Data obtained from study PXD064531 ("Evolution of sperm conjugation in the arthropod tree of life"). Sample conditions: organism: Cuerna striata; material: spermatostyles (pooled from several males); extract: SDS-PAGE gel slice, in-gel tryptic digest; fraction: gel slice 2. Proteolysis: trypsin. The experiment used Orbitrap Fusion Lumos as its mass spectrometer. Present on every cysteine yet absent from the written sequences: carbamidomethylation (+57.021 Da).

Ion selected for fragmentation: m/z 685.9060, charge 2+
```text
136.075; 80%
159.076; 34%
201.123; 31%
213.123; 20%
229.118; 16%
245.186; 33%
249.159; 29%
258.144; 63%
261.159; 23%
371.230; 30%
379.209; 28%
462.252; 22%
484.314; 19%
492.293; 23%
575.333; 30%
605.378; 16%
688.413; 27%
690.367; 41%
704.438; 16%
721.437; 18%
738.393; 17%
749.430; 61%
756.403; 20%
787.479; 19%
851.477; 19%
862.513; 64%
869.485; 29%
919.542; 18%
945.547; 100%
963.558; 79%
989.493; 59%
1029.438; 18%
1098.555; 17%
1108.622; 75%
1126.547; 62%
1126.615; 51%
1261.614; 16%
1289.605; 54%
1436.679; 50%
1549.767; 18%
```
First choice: SAVLLQHITYIL
Posterior probability: 99%
Molecular formula: C65H107N15O17
Calculated monoisotopic mass: 1369.7969 Da
Error: +0.4 ppm
Share of listed intensity explained: 54%
Bond coverage: 8 of 11
Protein: alpha-glucosidase (g.27198, A0A1B6EIG7)
Measured neutral mass: 1369.797 Da
Peak assignments:
245.19: y2
159.08: b2
258.14: b3
371.23: b4
484.31: b5
749.43: b7
862.51: b8
963.56: b9
1126.62: b10
869.49: y7-H2O
945.55: b9-H2O
1108.62: b10-H2O
721.44: a7
379.21: internal-LQH
492.29: internal-LLQH
136.08: imm. Y
Probably co-isolated: GGDMRPYVIHYFLADDSIDISEVK, 4+, precursor 685.84. Ions: y4 462.25, y6 690.37, b10 1126.55, b11 1289.61, b12 1436.68, b13 1549.77